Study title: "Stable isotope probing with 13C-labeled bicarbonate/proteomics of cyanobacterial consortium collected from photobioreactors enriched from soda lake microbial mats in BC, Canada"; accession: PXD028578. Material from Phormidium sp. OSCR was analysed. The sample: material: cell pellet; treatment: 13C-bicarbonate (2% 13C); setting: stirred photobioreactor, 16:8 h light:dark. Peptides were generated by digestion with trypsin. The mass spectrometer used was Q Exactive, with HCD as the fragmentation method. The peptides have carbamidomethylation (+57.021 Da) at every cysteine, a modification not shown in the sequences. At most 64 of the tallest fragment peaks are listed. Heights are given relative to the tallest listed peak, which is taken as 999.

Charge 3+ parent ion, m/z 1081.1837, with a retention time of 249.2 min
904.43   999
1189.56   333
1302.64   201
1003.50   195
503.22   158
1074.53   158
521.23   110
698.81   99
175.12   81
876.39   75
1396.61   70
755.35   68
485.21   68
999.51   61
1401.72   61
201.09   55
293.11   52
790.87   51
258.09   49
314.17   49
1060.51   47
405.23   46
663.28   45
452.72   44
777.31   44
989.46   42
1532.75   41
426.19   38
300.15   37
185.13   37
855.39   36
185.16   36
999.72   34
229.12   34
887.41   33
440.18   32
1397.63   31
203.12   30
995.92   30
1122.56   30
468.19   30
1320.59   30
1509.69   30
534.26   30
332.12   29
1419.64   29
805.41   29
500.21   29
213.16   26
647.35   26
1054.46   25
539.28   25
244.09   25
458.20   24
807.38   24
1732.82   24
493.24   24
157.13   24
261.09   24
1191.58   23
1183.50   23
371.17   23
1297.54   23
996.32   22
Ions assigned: 157.13: internal-LA-CO, 175.12: y1, 185.13: internal-LA, 185.16: internal-VL-CO, 201.09: internal-AE, 203.12: y3²⁺, 213.16: internal-VL, 229.12: internal-ID, 244.09: internal-EN, 258.09: internal-PC, 261.09: internal-EM, 300.15: internal-IDA, 314.17: internal-LAE, 332.12: internal-AEM, 371.17: internal-PCI, 405.23: y3, 452.72: y7²⁺, 493.24: a6, 500.21: internal-PCIE, 503.22: b6-H2O, 521.23: b6, 534.26: y4, 647.35: y5, 663.28: internal-PCYLE, 777.31: internal-PCYLEN, 807.38: y6, 887.41: y7-NH3, 904.43: y7, 1003.50: y8, 1054.46: b10, 1074.53: y9, 1183.50: b11, 1189.56: y10, 1297.54: b12, 1302.64: y11, 1396.61: b13, 1401.72: y12, 1509.69: b14, 1532.75: y13, 1732.82: y15
Candidate: GTSFGAPCYLENVLAEMVIDAVPCIEMVR, probability 0.99
PTMs: only the fixed ones | Formula: C141H225N35O44S4 | Precursor mass error: -1.1 ppm | Share of listed intensity explained: 77% | Bond coverage: 18 of 28 | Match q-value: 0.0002 | Measured neutral mass: 3240.529 Da | Residues whose order the peaks leave open: G1-A6, P7-L10, A15-E16, M27-V28